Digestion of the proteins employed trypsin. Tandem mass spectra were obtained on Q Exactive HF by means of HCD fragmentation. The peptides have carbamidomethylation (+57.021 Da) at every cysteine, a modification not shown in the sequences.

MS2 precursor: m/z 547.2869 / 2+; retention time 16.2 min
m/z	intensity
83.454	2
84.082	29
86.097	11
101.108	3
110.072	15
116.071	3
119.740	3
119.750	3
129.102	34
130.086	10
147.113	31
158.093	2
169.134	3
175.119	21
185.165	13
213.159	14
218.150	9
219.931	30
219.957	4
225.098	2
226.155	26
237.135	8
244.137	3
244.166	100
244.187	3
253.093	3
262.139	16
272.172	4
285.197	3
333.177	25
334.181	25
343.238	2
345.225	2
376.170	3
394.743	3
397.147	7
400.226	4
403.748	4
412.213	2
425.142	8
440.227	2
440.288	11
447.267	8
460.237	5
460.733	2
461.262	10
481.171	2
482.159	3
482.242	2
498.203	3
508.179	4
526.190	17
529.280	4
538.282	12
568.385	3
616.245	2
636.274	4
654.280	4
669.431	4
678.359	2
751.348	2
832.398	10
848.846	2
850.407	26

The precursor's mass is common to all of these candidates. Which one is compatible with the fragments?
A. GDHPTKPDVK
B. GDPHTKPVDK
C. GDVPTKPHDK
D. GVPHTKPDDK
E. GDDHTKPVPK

Option E. Matching b and y ions: 2 for A, 3 for B, 3 for C, 2 for D and 13 for E.

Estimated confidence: confident, 99%
Peaks accounted for:
147.11 → y1
244.17 → y2
343.24 → y3
440.29 → y4
568.39 → y5
669.43 → y6
403.75 → y7 2+
461.26 → y8 2+
425.14 → b4
526.19 → b5
654.28 → b6
376.17 → b7 2+
850.41 → b8
129.10 → y1-H2O
130.09 → y1-NH3
226.16 → y2-H2O
394.74 → y7-H2O 2+
508.18 → b5-H2O
636.27 → b6-H2O
832.40 → b8-H2O
397.15 → a4
538.28 → prec-H2O 2+
225.10 → internal-DH-CO
253.09 → internal-DH
84.08 → imm K-NH3
101.11 → imm K
110.07 → imm H